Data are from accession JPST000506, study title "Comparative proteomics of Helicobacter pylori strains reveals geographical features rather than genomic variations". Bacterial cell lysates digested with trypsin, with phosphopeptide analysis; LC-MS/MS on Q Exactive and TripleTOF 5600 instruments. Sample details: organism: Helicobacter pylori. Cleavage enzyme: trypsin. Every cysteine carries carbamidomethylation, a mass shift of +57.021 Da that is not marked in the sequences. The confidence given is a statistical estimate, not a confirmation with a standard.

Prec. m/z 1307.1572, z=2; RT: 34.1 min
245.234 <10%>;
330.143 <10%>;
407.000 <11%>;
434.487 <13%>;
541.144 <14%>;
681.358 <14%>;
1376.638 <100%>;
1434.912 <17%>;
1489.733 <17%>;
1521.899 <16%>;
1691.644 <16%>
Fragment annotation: 681.36 -> b6, 1376.64 -> y11, 1489.73 -> y12
Candidate: LGIYYALCGLLPEFNNEIAWEK (low)